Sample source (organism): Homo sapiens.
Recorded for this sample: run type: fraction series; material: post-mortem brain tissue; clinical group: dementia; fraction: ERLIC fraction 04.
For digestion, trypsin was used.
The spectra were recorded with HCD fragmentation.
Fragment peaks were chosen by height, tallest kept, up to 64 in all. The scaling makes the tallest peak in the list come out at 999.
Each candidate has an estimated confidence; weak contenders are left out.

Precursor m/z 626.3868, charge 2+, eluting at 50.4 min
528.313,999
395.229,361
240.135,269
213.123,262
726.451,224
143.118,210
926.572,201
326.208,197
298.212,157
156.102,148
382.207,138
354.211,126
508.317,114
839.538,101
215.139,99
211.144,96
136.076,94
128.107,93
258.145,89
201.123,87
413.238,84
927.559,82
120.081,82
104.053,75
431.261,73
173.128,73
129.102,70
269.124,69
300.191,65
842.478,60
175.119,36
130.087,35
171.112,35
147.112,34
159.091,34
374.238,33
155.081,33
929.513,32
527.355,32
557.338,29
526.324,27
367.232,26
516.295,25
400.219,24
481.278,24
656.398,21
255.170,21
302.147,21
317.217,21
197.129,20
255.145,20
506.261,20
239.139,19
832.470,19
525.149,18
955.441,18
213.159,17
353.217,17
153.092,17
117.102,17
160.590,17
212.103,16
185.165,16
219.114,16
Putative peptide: (+42.01)-LGLSLVVPGGGIK
Posterior probability: 99%
Other contenders: none found
Modifications: acetylation on the N-terminus; Precursor error: -0.6 ppm; Matched intensity: 78%; Protein match: Gamma-soluble NSF attachment protein (NAPG, Q99747); Residues: 269-281; Taxon: Homo sapiens
Fragment matches:
528.313,999 (y6)
395.229,361 (b4-H2O)
240.135,269 (internal GLS-H2O)
213.123,262 (b2)
726.451,224 (y8)
143.118,210 (internal GL-CO)
926.572,201 (y10)
326.208,197 (b3)
298.212,157 (a3)
156.102,148 (b1)
382.207,138 (internal PGGGI)
354.211,126 (none)
508.317,114 (b5-H2O)
839.538,101 (y9)
215.139,99 (none)
211.144,96 (none)
136.076,94 (none)
128.107,93 (a1)
258.145,89 (internal GLS)
201.123,87 (internal LS)
413.238,84 (b4)
927.559,82 (none)
120.081,82 (none)
104.053,75 (none)
431.261,73 (y5)
173.128,73 (internal LS-CO)
129.102,70 (y1-H2O)
269.124,69 (internal PGGG)
300.191,65 (y3-NH3)
842.478,60 (none)
175.119,36 (none)
130.087,35 (y1-NH3)
171.112,35 (internal GL)
147.112,34 (y1)
159.091,34 (none)
374.238,33 (y4)
155.081,33 (internal PG)
929.513,32 (none)
527.355,32 (none)
557.338,29 (none)
526.324,27 (b5)
367.232,26 (none)
516.295,25 (none)
400.219,24 (none)
481.278,24 (none)
656.398,21 (none)
255.170,21 (none)
302.147,21 (none)
317.217,21 (y3)
197.129,20 (internal VP)
255.145,20 (none)
506.261,20 (none)
239.139,19 (none)
832.470,19 (none)
525.149,18 (none)
955.441,18 (none)
213.159,17 (internal LV)
353.217,17 (internal VVPG)
153.092,17 (none)
117.102,17 (none)
160.590,17 (none)
212.103,16 (internal PGG)
185.165,16 (internal LV-CO)
219.114,16 (none)